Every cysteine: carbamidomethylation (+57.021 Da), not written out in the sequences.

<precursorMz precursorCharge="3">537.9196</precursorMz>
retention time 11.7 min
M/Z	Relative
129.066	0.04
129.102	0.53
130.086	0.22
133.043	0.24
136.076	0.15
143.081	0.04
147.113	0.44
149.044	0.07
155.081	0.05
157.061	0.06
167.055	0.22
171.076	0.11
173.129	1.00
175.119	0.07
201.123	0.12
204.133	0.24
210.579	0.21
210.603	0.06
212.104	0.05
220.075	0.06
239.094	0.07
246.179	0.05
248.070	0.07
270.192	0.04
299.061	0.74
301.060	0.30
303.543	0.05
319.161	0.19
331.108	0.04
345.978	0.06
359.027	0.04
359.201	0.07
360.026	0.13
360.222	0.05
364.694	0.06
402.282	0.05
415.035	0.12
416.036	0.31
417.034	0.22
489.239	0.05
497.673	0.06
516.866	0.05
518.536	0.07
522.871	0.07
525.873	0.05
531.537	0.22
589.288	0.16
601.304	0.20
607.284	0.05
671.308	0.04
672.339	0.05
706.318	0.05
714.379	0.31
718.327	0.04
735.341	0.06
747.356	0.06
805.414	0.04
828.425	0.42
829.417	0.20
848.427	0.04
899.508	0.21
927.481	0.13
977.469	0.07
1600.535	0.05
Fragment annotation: 147.113 [y1 +K], 204.133 [y2 +G], 319.161 [y3 +N(deam)], 607.284 [y5 +CK], 735.341 [y6 +Q], 848.427 [y7 +I], 706.318 [y12++], 201.123 [b2 +SI], 129.102 [y1-H2O], 130.086 [y1-NH3], 173.129 [a2], 133.043 [immonium C(cam)]
First choice: SICSTTNIQCKN(deam)GK
Confidence in the match: almost certain
PTMs: deamidation on N12; Monoisotopic mass: 1610.7392 Da; Mass error: -1.4 ppm; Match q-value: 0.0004; Protein: Ribonuclease 4 (RNASE4, P34096); Location: 83-96; Measured neutral mass: 1610.737 Da

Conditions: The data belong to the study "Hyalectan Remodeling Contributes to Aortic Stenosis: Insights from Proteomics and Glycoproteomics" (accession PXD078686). Origin (species): Homo sapiens. Conditions of this sample: material: aortic valve leaflet; extract: 4 M guanidine hydrochloride extract (core matrisome), deglycosylated. Cleavage enzyme: trypsin. Fragmentation: HCD; instrument: Q Exactive HF.